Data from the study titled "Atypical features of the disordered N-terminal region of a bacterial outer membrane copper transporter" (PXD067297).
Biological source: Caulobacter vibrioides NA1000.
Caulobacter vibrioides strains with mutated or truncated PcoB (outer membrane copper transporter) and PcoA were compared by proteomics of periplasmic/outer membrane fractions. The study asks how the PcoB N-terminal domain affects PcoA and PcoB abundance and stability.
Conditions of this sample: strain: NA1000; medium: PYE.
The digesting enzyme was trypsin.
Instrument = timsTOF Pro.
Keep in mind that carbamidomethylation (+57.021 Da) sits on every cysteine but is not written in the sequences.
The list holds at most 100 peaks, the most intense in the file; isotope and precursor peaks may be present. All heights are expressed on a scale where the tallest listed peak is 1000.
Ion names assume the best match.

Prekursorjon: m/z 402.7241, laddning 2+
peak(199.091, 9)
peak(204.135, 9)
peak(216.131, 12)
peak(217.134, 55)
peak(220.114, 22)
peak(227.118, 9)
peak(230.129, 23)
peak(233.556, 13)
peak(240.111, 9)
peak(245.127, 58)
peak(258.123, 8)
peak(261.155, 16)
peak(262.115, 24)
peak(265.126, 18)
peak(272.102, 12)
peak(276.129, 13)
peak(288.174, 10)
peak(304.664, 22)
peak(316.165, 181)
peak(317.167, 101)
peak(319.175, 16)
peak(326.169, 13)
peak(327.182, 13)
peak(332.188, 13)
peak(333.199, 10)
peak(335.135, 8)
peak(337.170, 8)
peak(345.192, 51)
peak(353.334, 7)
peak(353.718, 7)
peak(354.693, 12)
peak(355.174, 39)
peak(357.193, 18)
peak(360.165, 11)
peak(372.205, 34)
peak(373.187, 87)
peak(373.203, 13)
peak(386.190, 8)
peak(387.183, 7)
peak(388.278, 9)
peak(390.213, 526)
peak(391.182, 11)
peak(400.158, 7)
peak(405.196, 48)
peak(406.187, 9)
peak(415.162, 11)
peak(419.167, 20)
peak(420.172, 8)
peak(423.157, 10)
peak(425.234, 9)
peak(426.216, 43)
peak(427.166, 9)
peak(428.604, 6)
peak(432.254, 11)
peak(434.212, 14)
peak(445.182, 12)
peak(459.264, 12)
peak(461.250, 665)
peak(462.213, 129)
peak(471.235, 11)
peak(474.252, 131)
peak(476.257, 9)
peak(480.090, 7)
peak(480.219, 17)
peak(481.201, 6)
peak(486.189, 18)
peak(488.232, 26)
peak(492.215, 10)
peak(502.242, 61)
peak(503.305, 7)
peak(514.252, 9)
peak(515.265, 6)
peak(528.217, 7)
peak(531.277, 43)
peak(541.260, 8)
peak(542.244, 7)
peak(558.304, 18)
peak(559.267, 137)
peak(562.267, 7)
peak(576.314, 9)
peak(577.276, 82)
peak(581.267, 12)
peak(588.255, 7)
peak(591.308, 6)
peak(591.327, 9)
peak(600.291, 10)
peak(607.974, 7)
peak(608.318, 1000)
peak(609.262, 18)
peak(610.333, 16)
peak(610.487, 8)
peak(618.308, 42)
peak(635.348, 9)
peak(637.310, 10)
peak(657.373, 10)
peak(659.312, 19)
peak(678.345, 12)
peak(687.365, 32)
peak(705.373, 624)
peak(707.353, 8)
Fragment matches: 204.135 = y2+, 217.134 = int(PF-CO), 230.129 = int(AW-CO), 245.127 = int(PF), 258.123 = int(AW), 304.664 = y5++, 316.165 = int(PFA), 372.205 = y3-H2O+, 373.187 = y3-NH3+, 390.213 = y3+, 461.250 = y4+, 462.213 = int(FAWG), 502.242 = int(PFAW), 559.267 = int(PFAWG), 608.318 = y5+, 705.373 = y6+
Best match: VPFAWGK
How sure: strong, 95%
Modifications: none | Calculated mass: 803.4330 Da | Precursor mass error: +0.8 ppm | Explained intensity: 71% | Bonds covered: 5 of 6 | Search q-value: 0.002 | Precursor neutral mass: 803.434 Da